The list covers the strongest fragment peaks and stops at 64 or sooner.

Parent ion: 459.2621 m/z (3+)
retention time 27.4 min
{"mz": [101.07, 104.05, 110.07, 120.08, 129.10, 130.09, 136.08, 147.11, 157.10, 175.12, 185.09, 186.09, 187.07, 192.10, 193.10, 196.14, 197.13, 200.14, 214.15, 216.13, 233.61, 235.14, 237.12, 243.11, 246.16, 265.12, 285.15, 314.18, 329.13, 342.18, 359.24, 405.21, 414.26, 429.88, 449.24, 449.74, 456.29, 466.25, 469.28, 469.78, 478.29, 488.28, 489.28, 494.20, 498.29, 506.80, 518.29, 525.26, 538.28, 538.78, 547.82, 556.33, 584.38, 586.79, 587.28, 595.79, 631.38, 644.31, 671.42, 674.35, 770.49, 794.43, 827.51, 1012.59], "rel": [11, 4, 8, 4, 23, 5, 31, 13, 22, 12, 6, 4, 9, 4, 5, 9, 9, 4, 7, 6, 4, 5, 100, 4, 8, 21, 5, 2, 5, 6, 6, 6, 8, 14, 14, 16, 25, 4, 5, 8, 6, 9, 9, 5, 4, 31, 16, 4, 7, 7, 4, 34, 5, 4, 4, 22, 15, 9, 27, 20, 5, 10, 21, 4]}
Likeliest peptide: TYVGQGVSKPLAR (prob. 0.99)
Mods: none; Calculated monoisotopic mass: 1374.7619 Da; Cleavages seen: 11 of 12
Fragment matches: imm(Q) at 101.07, VG-CO internal at 129.10, imm(Y) at 136.08, VG internal at 157.10, y1 at 175.12, GQ internal at 186.09, SK internal at 216.13, a2 at 237.12, GQG internal at 243.11, y2 at 246.16, b2 at 265.12, VGQ internal at 285.15, VGQG internal at 342.18, y3 at 359.24, y8 2+ at 414.26, y4 at 456.29, y9-H2O 2+ at 469.28, y9-NH3 2+ at 469.78, y9 2+ at 478.29, y10-NH3 2+ at 498.29, y10 2+ at 506.80, y11-NH3 2+ at 547.82, y11 2+ at 556.33, y5 at 584.38, y6 at 671.42, y7 at 770.49, y8 at 827.51, y10 at 1012.59
Probable second peptide in the scan: SPDGSHYILNGSK/3 at m/z 458.89, with y1 at 147.11, b2 at 185.09, y4 at 405.21, y5 at 518.29, y6 at 631.38, y7 at 794.43

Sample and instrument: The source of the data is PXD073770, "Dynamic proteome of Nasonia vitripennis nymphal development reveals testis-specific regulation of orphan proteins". The sample comes from Nasonia vitripennis. The proteins underwent trypsin digestion. The measurements were made on Q Exactive HF.